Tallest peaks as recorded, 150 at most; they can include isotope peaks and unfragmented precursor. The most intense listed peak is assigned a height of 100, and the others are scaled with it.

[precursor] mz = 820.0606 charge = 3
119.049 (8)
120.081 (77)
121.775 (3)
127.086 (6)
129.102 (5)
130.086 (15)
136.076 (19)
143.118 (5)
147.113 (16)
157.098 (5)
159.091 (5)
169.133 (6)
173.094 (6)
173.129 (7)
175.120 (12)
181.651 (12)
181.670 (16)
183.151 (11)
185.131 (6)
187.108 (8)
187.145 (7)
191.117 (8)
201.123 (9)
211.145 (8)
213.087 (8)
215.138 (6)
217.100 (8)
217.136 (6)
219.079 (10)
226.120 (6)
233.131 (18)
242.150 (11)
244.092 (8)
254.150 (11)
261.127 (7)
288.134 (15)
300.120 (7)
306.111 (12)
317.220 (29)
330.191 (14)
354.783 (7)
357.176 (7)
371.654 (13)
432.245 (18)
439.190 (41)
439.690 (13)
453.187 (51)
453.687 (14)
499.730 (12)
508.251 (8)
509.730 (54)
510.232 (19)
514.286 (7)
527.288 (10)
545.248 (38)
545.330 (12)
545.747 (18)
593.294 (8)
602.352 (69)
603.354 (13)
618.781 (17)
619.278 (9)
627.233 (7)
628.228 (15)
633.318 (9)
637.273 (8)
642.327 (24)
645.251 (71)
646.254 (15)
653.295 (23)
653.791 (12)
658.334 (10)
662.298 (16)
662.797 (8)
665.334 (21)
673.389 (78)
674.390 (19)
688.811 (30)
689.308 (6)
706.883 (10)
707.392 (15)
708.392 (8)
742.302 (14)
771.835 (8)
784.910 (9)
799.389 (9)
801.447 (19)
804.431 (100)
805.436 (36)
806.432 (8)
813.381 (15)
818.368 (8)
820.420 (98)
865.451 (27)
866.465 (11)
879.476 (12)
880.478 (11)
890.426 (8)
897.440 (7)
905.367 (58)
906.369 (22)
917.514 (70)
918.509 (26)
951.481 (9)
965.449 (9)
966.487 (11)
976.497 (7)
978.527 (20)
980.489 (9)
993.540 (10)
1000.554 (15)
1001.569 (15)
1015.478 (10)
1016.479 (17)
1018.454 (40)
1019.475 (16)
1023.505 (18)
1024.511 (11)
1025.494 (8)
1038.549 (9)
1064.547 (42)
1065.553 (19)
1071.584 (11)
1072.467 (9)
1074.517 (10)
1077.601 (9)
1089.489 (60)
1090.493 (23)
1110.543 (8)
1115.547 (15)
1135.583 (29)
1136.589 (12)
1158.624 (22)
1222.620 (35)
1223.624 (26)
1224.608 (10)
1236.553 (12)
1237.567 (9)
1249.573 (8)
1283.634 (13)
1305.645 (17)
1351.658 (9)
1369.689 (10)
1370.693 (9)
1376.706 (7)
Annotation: 147.11 = y1, 317.22 = y3, 432.25 = y4, 545.33 = y5, 602.35 = y6, 673.39 = y7, 804.43 = y8, 917.51 = y9, 1064.55 = y10, 1135.58 = y11, 1222.62 = y12, 1369.69 = y13, 300.12 = b3, 645.25 = b7, 742.30 = b8, 905.37 = b9, 1018.45 = b10, 1089.49 = b11, 1236.55 = b12, 129.10 = y1-H2O, 130.09 = y1-NH3, 1000.55 = y10-CH4SO, 1071.58 = y11-CH4SO, 1158.62 = y12-CH4SO, 627.23 = b7-H2O, 628.23 = b7-NH3, 1072.47 = b11-NH3, 157.10 = a2, 185.13 = int. LA, 213.09 = int. PD, 219.08 = int. AM(ox), 233.13 = int. M(ox)L-CO, 242.15 = int. AGL, 261.13 = int. M(ox)L, 306.11 = int. SAM(ox), 357.18 = int. AGLD, 120.08 = imm. F, 136.08 = imm. Y, 603.35 = y6 13C, 646.25 = b7 13C, 674.39 = y7 13C, 805.44 = y8 13C, 806.43 = y8 13C2, 906.37 = b9 13C, 1065.55 = y10 13C, 1090.49 = b11 13C, 1136.59 = y11 13C, 1223.62 = y12 13C, 1237.57 = b12 13C, 1370.69 = y13 13C
Candidate: SPDSSGNPYLAFSAM(ox)LMAGLDGIK (80%) or PSDSSGNPYLAFSAM(ox)LMAGLDGIK (20%)
The order of two neighbouring residues is in doubt.
Neutral mass: 2457.160 Da
Likely also present: LTGEIQPGVTATDVVLTVTEM(ox)LR, charge 3, m/z 820.44; its peaks: 175.12 = y1, 215.14 = b2, 514.29 = b5, 665.33 = y5, 865.45 = y7, 978.53 = y8, 1077.60 = y9

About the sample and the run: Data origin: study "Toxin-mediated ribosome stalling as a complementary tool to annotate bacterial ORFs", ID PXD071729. Sample origin: Mycobacterium tuberculosis H37Rv. Enzymatic digestion was performed using trypsin. Data acquired on Orbitrap Eclipse.